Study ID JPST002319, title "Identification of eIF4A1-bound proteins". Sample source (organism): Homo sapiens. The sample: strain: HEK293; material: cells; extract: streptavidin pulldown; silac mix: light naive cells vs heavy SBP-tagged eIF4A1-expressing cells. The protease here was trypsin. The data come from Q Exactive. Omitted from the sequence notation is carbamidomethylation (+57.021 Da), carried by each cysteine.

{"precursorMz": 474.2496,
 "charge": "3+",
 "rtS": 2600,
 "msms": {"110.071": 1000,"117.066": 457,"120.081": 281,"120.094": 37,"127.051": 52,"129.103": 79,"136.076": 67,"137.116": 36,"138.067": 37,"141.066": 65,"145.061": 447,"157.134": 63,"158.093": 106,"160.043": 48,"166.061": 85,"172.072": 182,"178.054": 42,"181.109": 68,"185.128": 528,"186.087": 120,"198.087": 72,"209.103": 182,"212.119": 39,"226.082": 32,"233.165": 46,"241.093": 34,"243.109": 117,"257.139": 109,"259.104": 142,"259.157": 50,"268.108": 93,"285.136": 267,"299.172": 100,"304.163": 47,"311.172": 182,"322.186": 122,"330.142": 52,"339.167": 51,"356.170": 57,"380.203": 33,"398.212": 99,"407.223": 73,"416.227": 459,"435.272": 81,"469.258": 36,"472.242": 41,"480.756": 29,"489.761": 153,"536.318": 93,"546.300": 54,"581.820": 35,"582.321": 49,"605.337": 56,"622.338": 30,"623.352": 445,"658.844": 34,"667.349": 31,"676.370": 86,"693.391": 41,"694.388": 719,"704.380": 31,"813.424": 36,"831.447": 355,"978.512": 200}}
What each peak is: 110.071 (imm. H), 117.066 (a2), 120.081 (imm. F), 127.051 (b2-H2O), 145.061 (b2), 158.093 (internal-NA-CO), 172.072 (internal-GN), 181.109 (internal-HA-CO), 185.128 (y1), 186.087 (internal-NA), 209.103 (internal-HA), 241.093 (b3-H2O), 243.109 (internal-GNA), 257.139 (internal-FH-CO), 259.104 (b3), 285.136 (internal-FH), 299.172 (internal-NAL), 322.186 (y2), 330.142 (b4), 356.170 (internal-FHA), 407.223 (y7-H2O++), 416.227 (y7++), 435.272 (y3), 469.258 (internal-ALFH), 480.756 (y8-H2O++), 489.761 (y8++), 536.318 (y4), 546.300 (y9++), 581.820 (y10++), 582.321 (y10++ iso1), 605.337 (y5-H2O), 623.352 (y5), 658.844 (y12-NH3++), 667.349 (y12++), 694.388 (y6), 831.447 (y7), 978.512 (y8)
Leading candidate: SGNALFHASTLHR(+10.01), confident, 99%
Formula: C55[13C]6H95N17[15N]4O18
Theoretical neutral mass: 1419.7247 Da
Source protein: Eukaryotic translation initiation factor 3 subunit A (EIF3A, Q14152)
Protein positions: 286-298
Precursor neutral mass: 1419.727 Da
Order not fixed by the main ion series: none